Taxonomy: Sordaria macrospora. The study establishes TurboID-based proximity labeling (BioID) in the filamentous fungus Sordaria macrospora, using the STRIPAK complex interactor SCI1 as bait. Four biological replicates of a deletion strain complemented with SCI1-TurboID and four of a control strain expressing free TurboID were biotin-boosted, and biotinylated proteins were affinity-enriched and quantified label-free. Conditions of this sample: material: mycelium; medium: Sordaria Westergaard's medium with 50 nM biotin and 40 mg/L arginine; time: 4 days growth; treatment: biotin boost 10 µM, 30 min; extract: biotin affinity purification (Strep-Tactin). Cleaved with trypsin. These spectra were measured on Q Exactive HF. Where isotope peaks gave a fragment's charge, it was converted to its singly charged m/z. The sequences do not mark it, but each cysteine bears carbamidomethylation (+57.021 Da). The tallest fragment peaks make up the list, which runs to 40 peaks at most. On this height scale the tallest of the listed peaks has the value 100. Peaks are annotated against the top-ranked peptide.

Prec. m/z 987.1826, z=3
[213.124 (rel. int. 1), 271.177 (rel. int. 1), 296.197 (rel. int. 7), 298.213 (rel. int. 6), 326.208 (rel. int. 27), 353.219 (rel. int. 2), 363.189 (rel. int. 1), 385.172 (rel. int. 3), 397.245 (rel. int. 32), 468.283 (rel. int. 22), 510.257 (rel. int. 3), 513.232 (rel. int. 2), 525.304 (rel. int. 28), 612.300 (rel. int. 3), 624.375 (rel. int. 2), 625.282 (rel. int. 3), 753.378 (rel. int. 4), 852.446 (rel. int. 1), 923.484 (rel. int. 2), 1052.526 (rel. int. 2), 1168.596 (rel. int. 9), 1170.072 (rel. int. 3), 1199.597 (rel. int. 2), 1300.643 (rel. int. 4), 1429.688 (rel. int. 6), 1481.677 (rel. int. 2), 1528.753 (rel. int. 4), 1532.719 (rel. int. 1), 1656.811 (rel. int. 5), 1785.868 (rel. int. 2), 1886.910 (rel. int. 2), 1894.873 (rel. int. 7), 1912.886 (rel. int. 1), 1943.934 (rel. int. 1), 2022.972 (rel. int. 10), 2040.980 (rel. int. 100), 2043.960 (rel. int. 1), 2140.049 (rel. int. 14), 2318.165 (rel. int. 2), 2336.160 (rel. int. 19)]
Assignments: y3 +TDK 363.189, y4 +F 510.257, y5 +D 625.282, y6 +K 753.378, y7 +V 852.446, y8 +A 923.484, y9 +E 1052.526, y10 +F 1199.597, y11 +T 1300.643, y12 +E 1429.688, y13 +V 1528.753, y15 +GA 1656.811, y16 +E 1785.868, y17 +T 1886.910, y18 +G 1943.934, y19 +P 2040.980, y20 +V 2140.049, y22 +PV 2336.160, y22^2 1168.596, b2 +(fo)-LA 213.124, b3 +I 326.208, b4 +A 397.245, b5 +A 468.283, b6 +G 525.304, b7 +V 624.375, y19-H2O 2022.972, y22-H2O 2318.165, a3 298.213, int(VPV) 296.197, int(GVPV) 353.219, int(PGTE) 385.172, int(PGTEGA) 513.232
Proposed peptide: (fo)-LAIAAGVPVVPGTEGAVETFEAVKDFTDK [highly likely, 90%]
PTMs: formylation on the N-terminus; Calculated monoisotopic mass: 2958.5226 Da; Precursor mass error: +1.1 ppm; Explained intensity: 94%; From protein: Pyruvate carboxylase (SMACR_05967, A0A8S8ZUM7)